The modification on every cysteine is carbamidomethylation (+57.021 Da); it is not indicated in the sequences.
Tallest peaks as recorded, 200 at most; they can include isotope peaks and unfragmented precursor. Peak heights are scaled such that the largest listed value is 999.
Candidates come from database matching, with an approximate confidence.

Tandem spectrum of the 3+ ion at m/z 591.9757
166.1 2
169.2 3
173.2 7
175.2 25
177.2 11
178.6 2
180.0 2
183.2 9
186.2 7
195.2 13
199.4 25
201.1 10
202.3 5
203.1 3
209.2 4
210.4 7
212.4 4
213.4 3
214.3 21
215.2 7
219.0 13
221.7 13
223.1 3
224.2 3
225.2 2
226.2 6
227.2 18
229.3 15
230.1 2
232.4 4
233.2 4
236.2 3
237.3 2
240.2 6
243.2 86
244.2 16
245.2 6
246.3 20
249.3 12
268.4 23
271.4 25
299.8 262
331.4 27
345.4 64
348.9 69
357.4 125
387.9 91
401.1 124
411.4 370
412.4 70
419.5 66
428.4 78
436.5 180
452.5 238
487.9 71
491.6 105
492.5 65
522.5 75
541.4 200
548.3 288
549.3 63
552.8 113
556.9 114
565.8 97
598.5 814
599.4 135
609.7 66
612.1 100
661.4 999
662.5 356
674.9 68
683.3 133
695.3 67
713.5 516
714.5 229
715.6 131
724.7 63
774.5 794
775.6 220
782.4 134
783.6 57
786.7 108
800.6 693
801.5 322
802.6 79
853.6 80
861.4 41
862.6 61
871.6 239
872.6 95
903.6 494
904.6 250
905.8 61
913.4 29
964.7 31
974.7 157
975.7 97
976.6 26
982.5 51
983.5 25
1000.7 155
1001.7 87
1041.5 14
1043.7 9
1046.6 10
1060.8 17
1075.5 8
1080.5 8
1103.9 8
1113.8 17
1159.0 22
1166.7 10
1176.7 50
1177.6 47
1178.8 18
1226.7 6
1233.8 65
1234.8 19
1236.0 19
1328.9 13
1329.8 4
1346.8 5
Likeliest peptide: NSGSAARPSTAIGLCRR
Probability correct: 98%
PTMs: only the fixed ones | Elemental formula: C70H124N28O24S | Calculated mass: 1772.9064 Da | Precursor error: -0.6 ppm | Explained intensity: 38% | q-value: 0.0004 | Protein: Uncharacterized protein C12orf42 (C12orf42, Q96LP6) | Taxon: Homo sapiens | Observed mass: 1772.905 Da | Residues whose order the peaks leave open: N1-R7, S9-A11, G13-L14, C15-R16
Ions assigned: 661.4 = y5 | 774.5 = y6 | 800.6 = b16++ | 713.5 = b15-H2O++ | 662.5 = y5 13C | 548.3 = b12-H2O++ or y16-H2O+++ | 775.6 = y6 13C | 1000.7 = b11 | 565.8 = y10++ | 387.9 = y6++ | 1001.7 = b11 13C | 345.4 = y9+++ | 982.5 = b11-H2O | 175.2 = y1 | 246.3 = y3++

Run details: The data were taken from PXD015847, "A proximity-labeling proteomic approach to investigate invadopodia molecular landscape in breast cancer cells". The sample originates from Homo sapiens. Protein cleavage by trypsin. Source instrument: LTQ Orbitrap Velos. Fragment m/z values are accurate only to about 0.5.